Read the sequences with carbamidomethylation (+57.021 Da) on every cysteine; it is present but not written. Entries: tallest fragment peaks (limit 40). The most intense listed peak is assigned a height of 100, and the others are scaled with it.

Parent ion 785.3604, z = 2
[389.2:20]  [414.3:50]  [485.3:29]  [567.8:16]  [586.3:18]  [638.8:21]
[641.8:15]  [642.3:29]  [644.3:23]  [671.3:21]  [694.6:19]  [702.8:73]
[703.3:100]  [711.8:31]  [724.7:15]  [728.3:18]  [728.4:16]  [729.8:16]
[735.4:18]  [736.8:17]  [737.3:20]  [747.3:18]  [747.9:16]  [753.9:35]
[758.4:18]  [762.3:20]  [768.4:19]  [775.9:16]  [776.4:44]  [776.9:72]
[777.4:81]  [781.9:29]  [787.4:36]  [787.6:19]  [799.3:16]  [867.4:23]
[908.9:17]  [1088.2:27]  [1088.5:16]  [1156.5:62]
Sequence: DKAVATGKM[+15.9949]DENQF
Estimated confidence: 99%
Lower-ranked matches: none
Chemical formula: C65H104N18O25S
Calculated monoisotopic mass: 1568.7141 Da
Precursor error: -5.0 ppm
Explained intensity: 25%
Measured neutral mass: 1568.706 Da
Order not shown by the fragments: D1-V4, G7-K8, M9-Q13
Explained peaks:
702.8 → b13(2+)
1156.5 → y10
414.3 → b4
776.4 → precursor-H2O(2+)
485.3 → b5
586.3 → b6
799.3 → y6

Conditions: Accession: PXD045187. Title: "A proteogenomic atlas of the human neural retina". Organism: Homo sapiens. The sample: material: neural retina; clinical group: healthy (no visual impairment). Proteolysis was carried out with chymotrypsin. The data come from timsTOF Pro 2. Expect fragment mass errors of up to 0.5 m/z.